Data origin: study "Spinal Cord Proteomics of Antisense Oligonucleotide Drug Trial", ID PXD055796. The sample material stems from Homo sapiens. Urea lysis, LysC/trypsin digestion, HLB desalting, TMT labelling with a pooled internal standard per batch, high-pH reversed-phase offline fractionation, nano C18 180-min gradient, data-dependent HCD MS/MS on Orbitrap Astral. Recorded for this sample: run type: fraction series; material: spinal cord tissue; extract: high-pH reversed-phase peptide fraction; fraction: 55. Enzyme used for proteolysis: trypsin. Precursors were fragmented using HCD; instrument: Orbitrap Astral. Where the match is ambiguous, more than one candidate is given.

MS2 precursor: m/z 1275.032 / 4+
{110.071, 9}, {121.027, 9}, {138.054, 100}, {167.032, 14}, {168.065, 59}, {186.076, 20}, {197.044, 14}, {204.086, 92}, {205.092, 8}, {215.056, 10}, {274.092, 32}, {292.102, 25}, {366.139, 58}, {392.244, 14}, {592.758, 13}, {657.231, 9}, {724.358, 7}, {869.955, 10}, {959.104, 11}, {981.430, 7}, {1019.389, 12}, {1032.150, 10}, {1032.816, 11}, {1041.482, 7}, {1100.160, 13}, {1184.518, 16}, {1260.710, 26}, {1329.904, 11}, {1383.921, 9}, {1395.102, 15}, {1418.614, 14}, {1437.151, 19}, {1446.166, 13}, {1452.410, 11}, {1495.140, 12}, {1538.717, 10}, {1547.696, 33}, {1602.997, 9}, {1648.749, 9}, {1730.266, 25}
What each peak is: none
Best match: no reliable match
Measured neutral mass: 5096.099 Da